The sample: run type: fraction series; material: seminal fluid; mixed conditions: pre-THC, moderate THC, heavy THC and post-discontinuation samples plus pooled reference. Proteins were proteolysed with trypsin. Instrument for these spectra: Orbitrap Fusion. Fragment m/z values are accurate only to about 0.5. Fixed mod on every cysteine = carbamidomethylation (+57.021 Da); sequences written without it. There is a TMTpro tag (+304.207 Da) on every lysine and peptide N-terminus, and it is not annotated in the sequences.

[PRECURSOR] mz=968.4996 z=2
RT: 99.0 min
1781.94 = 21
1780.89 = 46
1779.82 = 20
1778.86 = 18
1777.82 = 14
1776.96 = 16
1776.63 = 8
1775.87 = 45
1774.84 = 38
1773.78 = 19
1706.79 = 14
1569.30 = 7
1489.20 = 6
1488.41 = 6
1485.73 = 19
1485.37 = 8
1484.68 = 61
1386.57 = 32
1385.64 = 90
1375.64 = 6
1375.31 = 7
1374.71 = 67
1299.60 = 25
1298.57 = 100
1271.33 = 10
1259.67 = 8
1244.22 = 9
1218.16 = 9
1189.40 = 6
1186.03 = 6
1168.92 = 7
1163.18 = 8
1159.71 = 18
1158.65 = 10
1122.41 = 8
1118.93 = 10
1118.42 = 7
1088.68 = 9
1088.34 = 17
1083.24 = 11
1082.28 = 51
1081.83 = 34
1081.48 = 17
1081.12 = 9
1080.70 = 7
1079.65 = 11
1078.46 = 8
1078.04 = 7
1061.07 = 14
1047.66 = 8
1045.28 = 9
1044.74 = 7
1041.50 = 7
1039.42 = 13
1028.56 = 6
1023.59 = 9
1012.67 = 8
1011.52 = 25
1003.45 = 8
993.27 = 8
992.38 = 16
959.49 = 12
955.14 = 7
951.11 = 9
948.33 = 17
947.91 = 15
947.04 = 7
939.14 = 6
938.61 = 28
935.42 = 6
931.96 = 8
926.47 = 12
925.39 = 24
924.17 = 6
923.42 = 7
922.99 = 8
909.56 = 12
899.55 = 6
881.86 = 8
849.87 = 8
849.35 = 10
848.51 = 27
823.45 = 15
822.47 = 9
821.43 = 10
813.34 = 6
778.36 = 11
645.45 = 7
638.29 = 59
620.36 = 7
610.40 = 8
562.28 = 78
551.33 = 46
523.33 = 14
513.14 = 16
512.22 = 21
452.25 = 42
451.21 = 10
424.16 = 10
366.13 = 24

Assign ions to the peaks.
562.28: y4, 778.36: y6 +TD, 925.39: y7 +F, 1088.34: y8 +Y, 1298.57: y10 +PL, 1385.64: y11 +S, 1484.68: y12 +V, 452.25: b1 +F, 551.33: b2 +V, 638.29: b3 +S, 848.51: b5 +PL, 1011.52: b6 +Y, 1158.65: b7 +F, 1259.67: b8 +T, 1374.71: b9 +D, 620.36: b3-H2O, 424.16: a1, 523.33: a2, 610.40: a3, 959.49: p-H2O^2, 849.35: b5 M+1, 926.47: y7 M+1, 1012.67: b6 M+1, 1299.60: y10 M+1, 1386.57: y11 M+1

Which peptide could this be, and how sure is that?
FVSPLYFTDCNLR
Match probability: 99%

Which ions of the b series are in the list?
b1, b2, b3, b5, b6, b7, b8 and b9.